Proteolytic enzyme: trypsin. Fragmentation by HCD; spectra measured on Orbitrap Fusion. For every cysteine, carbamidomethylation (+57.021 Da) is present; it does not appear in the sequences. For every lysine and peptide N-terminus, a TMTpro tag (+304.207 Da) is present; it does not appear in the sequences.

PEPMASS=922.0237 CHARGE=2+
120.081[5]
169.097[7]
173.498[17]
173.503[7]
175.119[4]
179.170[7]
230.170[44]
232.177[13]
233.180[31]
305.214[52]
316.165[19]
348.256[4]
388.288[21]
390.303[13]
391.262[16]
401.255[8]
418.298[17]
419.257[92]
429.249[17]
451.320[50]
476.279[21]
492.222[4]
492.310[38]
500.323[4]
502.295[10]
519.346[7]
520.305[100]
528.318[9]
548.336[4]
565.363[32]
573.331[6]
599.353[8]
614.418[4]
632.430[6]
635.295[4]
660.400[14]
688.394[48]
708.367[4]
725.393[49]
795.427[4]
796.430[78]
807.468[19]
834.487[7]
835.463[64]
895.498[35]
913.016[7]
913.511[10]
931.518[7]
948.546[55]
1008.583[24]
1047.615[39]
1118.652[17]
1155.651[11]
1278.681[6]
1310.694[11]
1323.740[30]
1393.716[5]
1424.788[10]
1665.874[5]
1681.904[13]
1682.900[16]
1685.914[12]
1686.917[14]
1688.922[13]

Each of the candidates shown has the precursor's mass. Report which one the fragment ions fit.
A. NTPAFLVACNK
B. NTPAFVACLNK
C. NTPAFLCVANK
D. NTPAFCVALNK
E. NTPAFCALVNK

Answer: A
Totals of matched b and y ions: 17 for A, 11 for B, 13 for C, 11 for D and 11 for E.

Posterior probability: 99%
Explained peaks:
120.081 imm. F
169.097 int(PA)
305.214 whole tag
316.165 int(PAF)
391.262 a1+
419.257 b1+
429.249 int(PAFL)
451.320 y1+
492.310 a2+
502.295 b2-H2O+
520.305 b2+
528.318 int(PAFLV)
548.336 y2-NH3+
565.363 y2+
599.353 b3-H2O+
660.400 a4+
688.394 b4+
708.367 y3-NH3+
725.393 y3+
796.430 y4+
807.468 a5+
835.463 b5+
895.498 y5+
913.016 precursor-H2O++
913.511 precursor-NH3++
931.518 b6-NH3+
948.546 b6+
1008.583 y6+
1047.615 b7+
1118.652 b8+
1155.651 y7+
1278.681 b9+
1323.740 y9+
1424.788 y10+